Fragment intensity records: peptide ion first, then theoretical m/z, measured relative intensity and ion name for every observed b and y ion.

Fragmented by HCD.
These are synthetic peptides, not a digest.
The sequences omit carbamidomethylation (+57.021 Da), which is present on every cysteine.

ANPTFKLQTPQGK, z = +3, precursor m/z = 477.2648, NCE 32
- 147.113 100.0 <y1>
- 186.087 60.7 <b2>
- 204.134 30.3 <y2>
- 429.246 82.3 <y4>
- 450.269 16.5 <y8++>
- 523.803 78.4 <y9++>
- 530.293 34.3 <y5>
- 574.327 44.7 <y10++>
- 622.854 91.3 <y11++>
- 658.352 30.8 <y6>
- 771.436 40.2 <y7>
- 772.435 20.3 <b7>
- 899.531 16.0 <y8>
- 1046.599 16.4 <y9>

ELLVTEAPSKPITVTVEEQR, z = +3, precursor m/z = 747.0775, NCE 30
- 175.119 23.6 <y1>
- 243.134 100.0 <b2>
- 303.178 13.8 <y2>
- 356.218 48.0 <b3>
- 432.220 13.3 <y3>
- 455.286 6.4 <b4>
- 561.263 20.6 <y4>
- 586.320 10.6 <y10++>
- 660.331 22.3 <y5>
- 742.409 67.5 <y13++>
- 761.379 37.8 <y6>
- 777.928 41.8 <y14++>
- 842.449 22.7 <y15++>
- 860.447 17.2 <y7>
- 892.973 92.7 <y16++>
- 942.507 41.5 <y17++>
- 961.495 30.5 <y8>
- 999.049 17.8 <y18++>
- 1074.579 8.5 <y9>
- 1171.632 72.4 <y10>
- 1483.812 9.3 <y13>

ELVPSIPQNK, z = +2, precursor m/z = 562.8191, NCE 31
- 147.113 2.1 <y1>
- 243.134 79.0 <b2>
- 261.156 18.3 <y2>
- 342.202 6.4 <b3>
- 389.214 1.2 <y3>
- 392.222 57.0 <y7++>
- 441.756 3.5 <y8++>
- 486.267 84.7 <y4>
- 599.351 8.7 <y5>
- 639.371 0.6 <b6>
- 686.383 11.9 <y6>
- 783.436 100.0 <y7>
- 882.504 7.0 <y8>

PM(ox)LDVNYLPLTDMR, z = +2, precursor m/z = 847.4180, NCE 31
- 175.119 6.6 <y1>
- 245.095 54.0 <b2>
- 306.159 52.8 <y2>
- 358.180 7.0 <b3>
- 473.206 37.8 <b4>
- 572.275 7.7 <b5>
- 732.371 100.0 <y6>
- 845.455 39.9 <y7>
- 1008.518 34.6 <y8>
- 1122.561 68.3 <y9>
- 1221.630 28.4 <y10>
- 1336.657 33.1 <y11>
- 1449.741 32.4 <y12>

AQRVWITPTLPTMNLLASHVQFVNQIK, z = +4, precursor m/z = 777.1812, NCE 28
- 147.113 8.9 <y1>
- 260.197 4.1 <y2>
- 301.187 1.9 <y5++>
- 321.180 1.6 <b5++>
- 356.204 3.2 <b3>
- 377.722 1.9 <b6++>
- 388.255 2.2 <y3>
- 428.245 12.8 <b7++>
- 455.272 3.2 <b4>
- 476.772 4.0 <b8++>
- 502.298 6.8 <y4>
- 527.296 5.9 <b9++>
- 583.838 2.2 <b10++>
- 601.367 3.7 <y5>
- 635.849 3.1 <y11++>
- 641.352 9.8 <b5>
- 647.352 35.8 <y17+++>
- 685.047 3.0 <y18+++>
- 692.391 8.2 <y12++>
- 748.435 5.9 <y6>
- 748.933 6.6 <y13++>
- 751.080 5.9 <y20+++>
- 754.436 20.3 <b6>
- 784.763 2.1 <y21+++>
- 805.954 11.2 <y14++>
- 855.484 51.3 <b7>
- 871.475 14.8 <y15++>
- 876.494 10.2 <y7>
- 917.507 21.8 <y24+++>
- 918.514 16.2 <b16++>
- 921.998 10.4 <y16++>
- 970.525 100.0 <y17++>
- 975.562 8.3 <y8>
- 1027.067 6.5 <y18++>
- 1053.584 18.6 <b9>
- 1077.591 4.2 <y19++>
- 1112.621 7.0 <y9>
- 1126.117 9.5 <y20++>
- 1166.668 23.6 <b10>
- 1179.641 4.3 <b21++>
- 1199.653 10.1 <y10>
- 1270.690 7.9 <y11>
- 1383.774 5.4 <y12>

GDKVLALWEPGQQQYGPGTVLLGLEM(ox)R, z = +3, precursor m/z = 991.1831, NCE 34
- 175.119 35.3 <y1>
- 301.151 16.2 <b3>
- 322.154 25.1 <y2>
- 400.219 43.8 <b4>
- 451.197 23.9 <y3>
- 513.303 28.4 <b5>
- 564.281 7.7 <y4>
- 584.340 46.6 <b6>
- 601.334 16.3 <y11++>
- 621.302 100.0 <y5>
- 697.424 49.8 <b7>
- 734.387 66.2 <y6>
- 839.435 6.6 <y15++>
- 847.471 65.4 <y7>
- 883.504 36.5 <b8>
- 946.539 30.8 <y8>
- 980.501 31.2 <y18++>
- 1012.546 50.2 <b9>
- 1104.608 12.6 <y10>
- 1201.661 46.3 <y11>
- 1258.682 64.8 <y12>
- 1294.679 9.9 <b12>
- 1421.746 25.5 <y13>
- 1422.738 20.6 <b13>
- 1549.804 13.8 <y14>
- 1550.796 11.6 <b14>

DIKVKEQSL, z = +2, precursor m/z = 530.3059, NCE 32
- 132.102 27.6 <y1>
- 219.134 46.1 <y2>
- 229.118 18.3 <b2>
- 347.193 7.2 <y3>
- 357.213 13.6 <b3>
- 416.250 95.2 <y7++>
- 421.243 6.3 <b7++>
- 456.282 23.5 <b4>
- 472.792 44.2 <y8++>
- 476.235 4.6 <y4>
- 604.330 58.8 <y5>
- 703.398 100.0 <y6>
- 831.493 98.7 <y7>
- 841.478 16.3 <b7>

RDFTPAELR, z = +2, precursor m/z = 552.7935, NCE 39
- 175.119 100.0 <y1>
- 260.629 1.3 <b4++>
- 272.135 24.9 <b2>
- 288.203 62.3 <y2>
- 293.171 1.9 <y5++>
- 309.156 4.9 <b5++>
- 344.674 1.1 <b6++>
- 417.246 1.7 <y3>
- 419.204 5.2 <b3>
- 488.283 4.1 <y4>
- 520.251 32.3 <b4>
- 585.336 38.2 <y5>
- 686.383 11.1 <y6>
- 688.341 34.2 <b6>
- 817.384 76.5 <b7>
- 833.452 35.3 <y7>
- 930.468 10.7 <b8>
- 948.479 27.7 <y8>

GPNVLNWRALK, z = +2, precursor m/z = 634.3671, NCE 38
- 147.113 14.5 <y1>
- 155.081 23.2 <b2>
- 260.197 3.7 <y2>
- 269.124 38.4 <b3>
- 331.234 5.9 <y3>
- 368.193 14.1 <b4>
- 450.774 1.5 <y7++>
- 481.277 3.7 <b5>
- 487.335 10.3 <y4>
- 605.856 2.0 <y10++>
- 673.414 25.9 <y5>
- 787.457 64.8 <y6>
- 900.541 100.0 <y7>
- 937.500 4.8 <b8>
- 999.610 28.7 <y8>
- 1008.537 2.2 <b9>
- 1113.653 28.2 <y9>

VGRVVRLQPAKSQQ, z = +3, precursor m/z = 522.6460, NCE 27
- 147.076 100.0 <y1>
- 157.097 1.0 <b2>
- 275.135 9.0 <y2>
- 313.198 4.1 <b3>
- 329.680 2.6 <y6++>
- 334.222 4.4 <b6++>
- 362.167 4.8 <y3>
- 390.764 4.1 <b7++>
- 454.793 18.9 <b8++>
- 538.838 56.1 <b10++>
- 577.836 2.7 <y10++>
- 602.885 38.5 <b11++>
- 627.370 5.4 <y11++>
- 646.401 12.4 <b12++>
- 710.431 71.0 <b13++>

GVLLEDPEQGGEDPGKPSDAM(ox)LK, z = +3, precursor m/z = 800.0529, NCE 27
- 147.113 1.9 <y1>
- 157.097 12.7 <b2>
- 260.197 1.7 <y2>
- 270.181 70.9 <b3>
- 383.265 14.4 <b4>
- 389.194 1.5 <y7++>
- 478.269 7.3 <y4>
- 512.308 6.5 <b5>
- 530.279 19.3 <y10++>
- 587.792 2.3 <y11++>
- 593.296 1.4 <y5>
- 627.335 6.4 <b6>
- 680.824 1.4 <y13++>
- 709.335 9.8 <y14++>
- 773.364 8.3 <y15++>
- 777.381 20.0 <y7>
- 837.886 4.0 <y16++>
- 886.412 100.0 <y17++>
- 903.431 2.0 <b18++>
- 943.925 50.2 <y18++>
- 981.489 1.5 <b9>
- 1008.447 62.8 <y19++>
- 1059.550 29.1 <y10>
- 1064.989 32.0 <y20++>
- 1121.531 8.6 <y21++>
- 1174.577 2.6 <y11>
- 1339.601 2.4 <b13>
- 1417.663 2.1 <y14>

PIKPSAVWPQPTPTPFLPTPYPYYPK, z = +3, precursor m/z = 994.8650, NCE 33
- 147.113 14.6 <y1>
- 211.144 32.3 <b2>
- 244.166 37.4 <y2>
- 339.239 19.9 <b3>
- 407.229 10.9 <y3>
- 440.258 6.4 <b8++>
- 464.234 4.1 <y7++>
- 488.784 6.7 <b9++>
- 552.814 4.7 <b10++>
- 563.284 4.2 <y9++>
- 594.361 8.6 <b6>
- 619.826 4.7 <y10++>
- 667.345 50.0 <y5>
- 693.429 32.3 <b7>
- 741.887 9.8 <y12++>
- 879.509 54.9 <b8>
- 927.461 43.3 <y7>
- 1028.509 11.3 <y8>
- 1052.543 6.8 <y18++>
- 1104.620 29.5 <b10>
- 1125.562 100.0 <y9>
- 1145.583 6.5 <y19++>
- 1238.646 9.8 <y10>
- 1302.720 19.6 <b12>
- 1482.767 36.0 <y12>
- 1680.867 16.0 <y14>
- 1878.968 5.6 <y16>

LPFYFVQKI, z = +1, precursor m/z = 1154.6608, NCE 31
- 211.144 34.4 <b2>
- 260.197 32.3 <y2>
- 358.213 52.5 <b3>
- 388.255 23.2 <y3>
- 487.324 22.9 <y4>
- 521.276 77.3 <b4>
- 634.392 40.6 <y5>
- 668.344 100.0 <b5>
- 767.413 97.2 <b6>
- 797.456 30.3 <y6>
- 895.471 54.9 <b7>
- 1023.566 44.9 <b8>
- 1041.577 29.7 <y8>